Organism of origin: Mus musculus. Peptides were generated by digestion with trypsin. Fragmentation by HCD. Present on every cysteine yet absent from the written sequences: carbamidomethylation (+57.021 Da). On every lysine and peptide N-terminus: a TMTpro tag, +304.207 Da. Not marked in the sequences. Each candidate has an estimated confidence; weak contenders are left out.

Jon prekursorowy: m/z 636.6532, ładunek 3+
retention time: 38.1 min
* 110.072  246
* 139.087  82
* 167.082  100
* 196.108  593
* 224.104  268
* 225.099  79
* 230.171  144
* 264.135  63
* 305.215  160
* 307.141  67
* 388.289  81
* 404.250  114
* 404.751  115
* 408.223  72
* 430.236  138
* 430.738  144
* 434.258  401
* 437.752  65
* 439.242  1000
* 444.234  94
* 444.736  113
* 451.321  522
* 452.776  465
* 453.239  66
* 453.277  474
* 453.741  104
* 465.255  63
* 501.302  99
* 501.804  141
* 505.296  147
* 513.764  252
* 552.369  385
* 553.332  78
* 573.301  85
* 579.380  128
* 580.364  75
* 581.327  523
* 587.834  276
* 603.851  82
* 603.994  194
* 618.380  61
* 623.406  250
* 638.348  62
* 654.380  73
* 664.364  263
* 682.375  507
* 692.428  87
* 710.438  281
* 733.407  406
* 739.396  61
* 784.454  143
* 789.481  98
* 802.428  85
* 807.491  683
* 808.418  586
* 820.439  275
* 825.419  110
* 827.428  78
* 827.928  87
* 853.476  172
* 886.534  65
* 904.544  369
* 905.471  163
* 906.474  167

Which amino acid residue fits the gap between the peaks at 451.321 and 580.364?
Observed difference: 129.043. Matching residue: glutamate (E). Residue mass: 129.043.

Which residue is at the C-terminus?
The residue is lysine (K).

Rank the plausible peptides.
AEIDSHS(ph)FGEK (0.95)

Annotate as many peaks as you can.
y1: 451.321
y2: 580.364
y4: 784.454
b2: 505.296
b3: 618.380
b4: 733.407
b5: 820.439
y5-H3PO4: 853.476
b5-H2O: 802.428
b7-H3PO4++: 513.764
p-H3PO4+++: 603.994
imm H: 110.072
cleaved tag: 305.215